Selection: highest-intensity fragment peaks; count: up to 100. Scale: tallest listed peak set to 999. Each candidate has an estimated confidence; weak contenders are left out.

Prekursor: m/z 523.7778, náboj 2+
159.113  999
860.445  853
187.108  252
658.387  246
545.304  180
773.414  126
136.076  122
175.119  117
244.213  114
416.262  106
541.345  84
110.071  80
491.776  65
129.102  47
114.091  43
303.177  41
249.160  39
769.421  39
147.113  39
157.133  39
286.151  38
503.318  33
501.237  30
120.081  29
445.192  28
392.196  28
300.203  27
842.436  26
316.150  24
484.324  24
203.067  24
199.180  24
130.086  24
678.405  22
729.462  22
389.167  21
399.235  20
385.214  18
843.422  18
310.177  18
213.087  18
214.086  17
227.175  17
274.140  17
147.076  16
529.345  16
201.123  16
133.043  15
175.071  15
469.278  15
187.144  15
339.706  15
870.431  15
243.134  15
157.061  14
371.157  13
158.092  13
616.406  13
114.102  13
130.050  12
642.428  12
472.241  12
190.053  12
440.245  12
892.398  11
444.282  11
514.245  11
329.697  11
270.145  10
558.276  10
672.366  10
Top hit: SVSDIEIQR [99%]
Molecular formula: C43H75N13O17; Calculated monoisotopic mass: 1045.5404 Da; Precursor mass error: +0.6 ppm; Explained intensity: 70%; Backbone bonds with an ion: 7 of 8; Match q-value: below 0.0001; Protein: Cdc48-like protein, putative (EHI_176970, C4LY22); Protein's organism: Entamoeba histolytica; Order taken from the database: S1-V2
Marked peaks: y1 = 175.119 | y2 = 303.177 | y3 = 416.262 | y4 = 545.304 | y5 = 658.387 | y5++ = 329.697 | y6 = 773.414 | y7 = 860.445 | b2 = 187.108 | b3 = 274.140 | b4 = 389.167 | y1-NH3 = 158.092 | y2-NH3 = 286.151 | y3-NH3 = 399.235 | y7-H2O = 842.436 | y7-NH3 = 843.422 | b4-H2O = 371.157 | a2 = 159.113 | int. SD-CO = 175.071 | int. SD = 203.067 | int. IE = 243.134 | int. SDI = 316.150 | int. SDIE = 445.192

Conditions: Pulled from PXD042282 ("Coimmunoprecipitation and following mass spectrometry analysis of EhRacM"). Taxon: Entamoeba histolytica HM-1:IMSS. Recorded for this sample: strain: HM-1:IMSS; material: trophozoites; genotype: HA-EhRacM overexpression; treatment: DSP crosslinking; medium: BIS medium; extract: anti-HA co-immunoprecipitation eluate. Proteins were subjected to digestion with trypsin. Instrument | Orbitrap Fusion Lumos.